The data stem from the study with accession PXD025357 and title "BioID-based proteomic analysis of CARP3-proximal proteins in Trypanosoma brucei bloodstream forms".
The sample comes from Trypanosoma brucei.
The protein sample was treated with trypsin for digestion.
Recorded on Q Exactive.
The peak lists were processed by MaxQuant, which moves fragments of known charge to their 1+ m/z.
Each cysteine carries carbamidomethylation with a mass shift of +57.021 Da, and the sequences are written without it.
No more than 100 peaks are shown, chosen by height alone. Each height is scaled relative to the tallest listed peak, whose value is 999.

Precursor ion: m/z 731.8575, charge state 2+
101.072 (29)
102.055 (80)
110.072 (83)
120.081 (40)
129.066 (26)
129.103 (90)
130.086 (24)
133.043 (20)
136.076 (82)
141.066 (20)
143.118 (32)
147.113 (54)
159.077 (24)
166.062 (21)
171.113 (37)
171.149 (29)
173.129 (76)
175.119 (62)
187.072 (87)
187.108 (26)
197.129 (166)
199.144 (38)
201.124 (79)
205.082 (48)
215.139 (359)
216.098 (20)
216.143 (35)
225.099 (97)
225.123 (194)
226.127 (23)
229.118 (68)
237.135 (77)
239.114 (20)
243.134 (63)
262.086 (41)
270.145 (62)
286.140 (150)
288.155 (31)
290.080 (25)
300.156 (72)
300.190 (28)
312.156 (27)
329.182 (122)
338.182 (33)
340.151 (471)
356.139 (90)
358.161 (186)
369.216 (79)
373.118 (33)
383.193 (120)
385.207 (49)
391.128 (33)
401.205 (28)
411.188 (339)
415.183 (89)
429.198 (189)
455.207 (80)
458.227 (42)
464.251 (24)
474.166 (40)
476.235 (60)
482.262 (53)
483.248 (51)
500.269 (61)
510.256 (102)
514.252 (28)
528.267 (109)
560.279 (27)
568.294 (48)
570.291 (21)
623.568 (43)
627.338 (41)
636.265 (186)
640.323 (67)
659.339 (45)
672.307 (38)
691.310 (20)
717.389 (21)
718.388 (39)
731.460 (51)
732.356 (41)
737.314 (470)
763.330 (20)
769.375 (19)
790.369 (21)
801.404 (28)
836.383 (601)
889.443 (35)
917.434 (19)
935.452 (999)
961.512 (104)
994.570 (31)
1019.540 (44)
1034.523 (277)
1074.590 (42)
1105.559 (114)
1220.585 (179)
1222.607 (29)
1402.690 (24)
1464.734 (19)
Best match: ELDAVVVTCET(fo)AK 90%
Elemental formula: C61H103N15O24S | Theoretical neutral mass: 1461.7021 Da | Error: -1.1 ppm | Bonds covered: 9 of 12 | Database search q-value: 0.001 | Protein: Sodium stibogluconate resistance protein (Tb07.27E10.660, Q57ZF5) | Location: 248-260 | Neutral mass: 1461.700 Da
Fragment ions:
a1: 102.06
y1-H2O: 129.10
y1-NH3: 130.09
imm(C(cam)): 133.04
AV-CO internal: 143.12
y1: 147.11
DA-CO internal: 159.08
AV internal: 171.11
VV-CO internal: 171.15
DA internal: 187.07
VV internal: 199.14
y2-NH3: 201.12
a2: 215.14
a2 M+1: 216.14
b2-H2O: 225.12
b2-H2O M+1: 226.13
LD internal: 229.12
b2: 243.13
TC internal: 262.09
DAV internal: 286.14
CE internal: 290.08
LDA internal: 300.16
VVT internal: 300.19
y3-H2O: 329.18
b3-H2O: 340.15
b3: 358.16
TCE-H2O internal: 373.12
DAVV internal: 385.21
TCE internal: 391.13
a4: 401.21
b4-H2O: 411.19
b4: 429.20
y4-H2O: 458.23
y4: 476.24
a5: 500.27
b5-H2O: 510.26
b5: 528.27
b6: 627.34
y5: 636.27
y6: 737.31
y7: 836.38
y8-H2O: 917.43
y8: 935.45
y9: 1034.52
y10: 1105.56
y11: 1220.59